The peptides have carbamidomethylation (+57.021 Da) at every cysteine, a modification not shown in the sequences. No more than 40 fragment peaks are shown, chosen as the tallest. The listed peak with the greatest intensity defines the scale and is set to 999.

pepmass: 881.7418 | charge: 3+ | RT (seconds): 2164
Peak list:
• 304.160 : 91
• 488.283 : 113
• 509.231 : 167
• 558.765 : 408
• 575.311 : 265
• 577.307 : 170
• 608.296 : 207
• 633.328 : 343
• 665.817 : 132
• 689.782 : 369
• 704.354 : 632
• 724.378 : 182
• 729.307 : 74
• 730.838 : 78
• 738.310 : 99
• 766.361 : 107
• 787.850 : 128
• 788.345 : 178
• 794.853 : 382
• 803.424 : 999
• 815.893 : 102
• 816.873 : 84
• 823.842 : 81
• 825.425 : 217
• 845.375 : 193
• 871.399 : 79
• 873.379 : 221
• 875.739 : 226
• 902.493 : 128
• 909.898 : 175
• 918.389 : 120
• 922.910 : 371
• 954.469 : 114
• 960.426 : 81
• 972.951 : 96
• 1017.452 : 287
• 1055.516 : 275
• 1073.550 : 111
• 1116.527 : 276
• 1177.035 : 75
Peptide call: YKENFDHNSENPLTETFMISAR
Estimated confidence: very likely, 90%
Modifications: none | Molecular formula: C115H171N31O39S | Monoisotopic mass: 2642.2071 Da | Mass error: -1.3 ppm | Explained intensity: 34% | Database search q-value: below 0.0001 | Observed mass: 2642.204 Da | Stretches of unproven order: Y1-N11, M18-R22
Fragment matches:
577.307,y5
724.378,y6
825.425,y7
954.469,y8
1055.516,y9
633.328,y11++
689.782,b11++
738.310,b12++
794.853,b13++
845.375,b14++
909.898,b15++
960.426,b16++
729.307,b12-H2O++
875.739,prec-H2O+++

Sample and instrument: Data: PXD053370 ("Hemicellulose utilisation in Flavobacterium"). The analysed material came from Flavobacterium sp. F52. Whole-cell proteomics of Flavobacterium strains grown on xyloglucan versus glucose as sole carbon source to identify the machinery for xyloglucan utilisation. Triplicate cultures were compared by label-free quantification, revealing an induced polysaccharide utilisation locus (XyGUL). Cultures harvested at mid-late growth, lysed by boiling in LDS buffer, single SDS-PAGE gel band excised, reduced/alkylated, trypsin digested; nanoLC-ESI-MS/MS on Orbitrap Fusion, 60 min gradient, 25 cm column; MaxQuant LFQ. Protein cleavage by trypsin. Acquisition instrument: Orbitrap Fusion.